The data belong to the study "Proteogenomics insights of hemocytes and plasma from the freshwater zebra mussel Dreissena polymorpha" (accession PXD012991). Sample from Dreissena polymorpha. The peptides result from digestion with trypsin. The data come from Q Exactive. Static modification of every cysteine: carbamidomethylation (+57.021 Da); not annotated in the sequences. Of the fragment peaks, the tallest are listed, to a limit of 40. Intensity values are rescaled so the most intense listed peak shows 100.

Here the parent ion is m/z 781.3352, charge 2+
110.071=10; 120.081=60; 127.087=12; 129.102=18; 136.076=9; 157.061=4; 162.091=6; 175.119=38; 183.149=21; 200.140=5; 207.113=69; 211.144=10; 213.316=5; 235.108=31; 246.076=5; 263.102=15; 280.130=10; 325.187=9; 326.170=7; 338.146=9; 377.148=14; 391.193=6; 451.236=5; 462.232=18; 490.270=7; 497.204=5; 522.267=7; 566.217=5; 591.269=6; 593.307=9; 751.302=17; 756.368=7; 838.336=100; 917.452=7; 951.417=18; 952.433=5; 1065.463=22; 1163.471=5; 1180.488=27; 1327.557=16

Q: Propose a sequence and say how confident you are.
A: SFFDNISCEATDR
ID confidence: high
Other candidates: nothing close

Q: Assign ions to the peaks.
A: y1 = 175.119; y3 = 391.193; y4 = 462.232; y5 = 591.269; y6 = 751.302; y7 = 838.336; y8 = 951.417; y9 = 1065.463; y10 = 1180.488; y11 = 1327.557; b2 = 235.108; b4 = 497.204; y10-NH3 = 1163.471; a2 = 207.113; internal FD = 263.102; internal FDN = 377.148; Imm-F = 120.081

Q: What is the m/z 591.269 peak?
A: The signal at m/z 591.269 corresponds to y5, namely the last 5 residues (EATDR), charge 1+.

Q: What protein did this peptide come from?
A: Uncharacterized protein (DPMN_170367, A0A9D4DW72), residues 426 to 438.

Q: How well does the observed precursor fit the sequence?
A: The theoretical m/z is 781.3330, which gives an error of +2.8 ppm.

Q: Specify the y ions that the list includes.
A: y1, y3, y4, y5, y6, y7, y8, y9, y10 and y11.